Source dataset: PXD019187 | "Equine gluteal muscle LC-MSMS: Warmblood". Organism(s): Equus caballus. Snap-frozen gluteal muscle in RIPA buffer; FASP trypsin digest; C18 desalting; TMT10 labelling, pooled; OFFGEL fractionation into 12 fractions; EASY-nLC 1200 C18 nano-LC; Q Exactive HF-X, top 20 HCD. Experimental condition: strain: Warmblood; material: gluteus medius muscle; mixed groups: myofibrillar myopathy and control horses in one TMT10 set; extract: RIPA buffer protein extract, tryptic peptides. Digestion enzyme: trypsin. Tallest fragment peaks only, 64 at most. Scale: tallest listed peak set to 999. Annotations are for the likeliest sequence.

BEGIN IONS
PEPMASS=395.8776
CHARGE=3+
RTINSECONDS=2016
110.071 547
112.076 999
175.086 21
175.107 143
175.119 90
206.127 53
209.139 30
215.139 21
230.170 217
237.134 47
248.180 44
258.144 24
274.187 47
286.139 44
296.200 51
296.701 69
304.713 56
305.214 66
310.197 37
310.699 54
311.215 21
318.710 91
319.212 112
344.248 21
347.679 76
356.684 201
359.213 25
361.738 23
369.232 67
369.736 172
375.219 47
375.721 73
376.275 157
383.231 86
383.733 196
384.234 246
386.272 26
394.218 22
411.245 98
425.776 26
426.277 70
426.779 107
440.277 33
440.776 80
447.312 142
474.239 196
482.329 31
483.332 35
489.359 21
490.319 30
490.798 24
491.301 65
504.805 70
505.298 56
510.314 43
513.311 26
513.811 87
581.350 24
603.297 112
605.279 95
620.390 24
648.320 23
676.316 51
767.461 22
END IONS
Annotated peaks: immonium H at 110.071 | y1 at 175.119 | y3 2+ at 206.127 | tag ion at 230.170 | y2 at 274.187 | b1 at 359.213 | y3-NH3 at 394.218 | y3 at 411.245 | b2 at 474.239 | y4 at 510.314 | y5 at 581.350 | b3 at 605.279 | a4 at 648.320 | b4 at 676.316
Top hit: [TMT6plex]-EDMAVHVR (high)
Matched intensity: 26%
Bonds covered: 7 of 7
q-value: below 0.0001
Order taken from the database: none